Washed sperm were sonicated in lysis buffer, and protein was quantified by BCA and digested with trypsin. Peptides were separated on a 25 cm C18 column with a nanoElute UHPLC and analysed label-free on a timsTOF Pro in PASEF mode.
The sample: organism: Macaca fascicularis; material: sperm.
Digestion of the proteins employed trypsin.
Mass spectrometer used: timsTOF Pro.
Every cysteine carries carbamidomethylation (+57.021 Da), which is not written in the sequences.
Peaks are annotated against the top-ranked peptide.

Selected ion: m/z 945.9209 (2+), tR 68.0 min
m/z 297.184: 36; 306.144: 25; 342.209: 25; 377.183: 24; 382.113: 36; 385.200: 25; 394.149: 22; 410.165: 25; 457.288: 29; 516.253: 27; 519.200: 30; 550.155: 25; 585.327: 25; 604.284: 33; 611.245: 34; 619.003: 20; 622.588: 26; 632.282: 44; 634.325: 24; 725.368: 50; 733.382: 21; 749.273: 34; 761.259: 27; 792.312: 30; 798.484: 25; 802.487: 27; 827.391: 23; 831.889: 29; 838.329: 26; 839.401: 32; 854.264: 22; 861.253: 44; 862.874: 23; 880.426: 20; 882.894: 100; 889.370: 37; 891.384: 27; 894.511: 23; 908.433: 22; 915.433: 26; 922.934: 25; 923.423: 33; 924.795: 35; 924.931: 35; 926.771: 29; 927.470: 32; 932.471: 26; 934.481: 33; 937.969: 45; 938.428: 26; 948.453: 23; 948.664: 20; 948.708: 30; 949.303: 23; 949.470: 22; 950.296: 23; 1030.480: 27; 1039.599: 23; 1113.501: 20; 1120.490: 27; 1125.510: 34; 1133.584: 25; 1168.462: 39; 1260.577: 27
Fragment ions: 839.401 [y7], 889.370 [y16++], 632.282 [b6]
Candidate sequences:
* LPGGCFFASDDSFAMIR - 40%
* none of these - 60%